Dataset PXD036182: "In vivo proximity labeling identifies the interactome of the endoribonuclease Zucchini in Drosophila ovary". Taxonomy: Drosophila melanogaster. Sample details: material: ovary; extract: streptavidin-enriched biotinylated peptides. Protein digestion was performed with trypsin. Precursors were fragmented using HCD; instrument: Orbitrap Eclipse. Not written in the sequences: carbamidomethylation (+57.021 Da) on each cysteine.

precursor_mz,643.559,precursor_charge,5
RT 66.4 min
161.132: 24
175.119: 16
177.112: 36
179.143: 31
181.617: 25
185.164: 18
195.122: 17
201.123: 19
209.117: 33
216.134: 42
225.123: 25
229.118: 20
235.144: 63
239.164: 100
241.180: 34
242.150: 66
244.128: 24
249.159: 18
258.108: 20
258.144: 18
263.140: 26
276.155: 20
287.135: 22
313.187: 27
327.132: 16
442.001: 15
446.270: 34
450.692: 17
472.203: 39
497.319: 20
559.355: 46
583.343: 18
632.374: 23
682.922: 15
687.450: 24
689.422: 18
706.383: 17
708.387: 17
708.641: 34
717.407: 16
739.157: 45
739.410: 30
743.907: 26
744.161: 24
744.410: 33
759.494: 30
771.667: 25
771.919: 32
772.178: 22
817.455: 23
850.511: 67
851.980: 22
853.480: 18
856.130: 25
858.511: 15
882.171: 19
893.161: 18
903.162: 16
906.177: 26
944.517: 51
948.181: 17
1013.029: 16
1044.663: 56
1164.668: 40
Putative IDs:
#1 LQAADASSEQRIKIYYIVSQVYKLSALR - fairly confident, 90%
PTMs: none; Chemical formula: C145H237N39O43; Intensity explained: 24%
Fragment ions: {"850.511": "y7", "242.150": "b2", "559.355": "y5", "1164.668": "y10", "446.270": "y4", "313.187": "b3", "225.123": "b2-NH3", "687.450": "y6", "632.374": "y11++", "851.980": "y14++", "258.108": "internal AAD", "882.171": "y22+++", "175.119": "y1"}